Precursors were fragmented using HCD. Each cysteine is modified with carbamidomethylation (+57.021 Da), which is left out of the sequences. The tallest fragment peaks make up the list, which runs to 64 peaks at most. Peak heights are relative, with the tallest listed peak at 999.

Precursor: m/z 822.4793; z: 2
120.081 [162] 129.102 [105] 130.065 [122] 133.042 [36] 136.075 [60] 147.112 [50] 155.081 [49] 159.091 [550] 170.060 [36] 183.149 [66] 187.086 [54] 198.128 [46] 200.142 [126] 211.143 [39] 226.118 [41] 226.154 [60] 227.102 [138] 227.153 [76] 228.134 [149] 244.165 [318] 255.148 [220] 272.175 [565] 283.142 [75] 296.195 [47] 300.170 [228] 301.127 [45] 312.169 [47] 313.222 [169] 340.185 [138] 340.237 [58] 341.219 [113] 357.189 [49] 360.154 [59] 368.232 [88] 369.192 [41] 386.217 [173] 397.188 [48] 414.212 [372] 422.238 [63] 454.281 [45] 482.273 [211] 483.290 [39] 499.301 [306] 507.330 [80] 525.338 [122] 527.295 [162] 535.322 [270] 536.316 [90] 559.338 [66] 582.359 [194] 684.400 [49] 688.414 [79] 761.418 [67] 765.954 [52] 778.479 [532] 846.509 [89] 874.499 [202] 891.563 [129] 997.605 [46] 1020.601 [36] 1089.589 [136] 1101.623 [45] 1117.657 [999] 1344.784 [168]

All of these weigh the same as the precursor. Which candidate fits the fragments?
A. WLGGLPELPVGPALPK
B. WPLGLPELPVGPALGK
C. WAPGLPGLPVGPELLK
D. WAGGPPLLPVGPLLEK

A = WLGGLPELPVGPALPK.

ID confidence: secure, 99%
Ion assignments: y1 147.112, y2 244.165, y5 525.338, y6 582.359, y8 778.479, y9 891.563, y10 1020.601, y11 1117.657, y11^2 559.338, y14 1344.784, b2 300.170, b3 357.189, b4 414.212, b5 527.295, y1-H2O 129.102, y2-H2O 226.154, a2 272.175, a4 386.217, a5 499.301, GP internal 155.081, LP-CO internal 183.149, LP internal 211.143, GPA internal 226.118, PE internal 227.102, LGG internal 228.134, LPE internal 340.185, LGGL internal 341.219, PVGPA internal 422.238, PVGPAL internal 535.322, imm(W) 159.091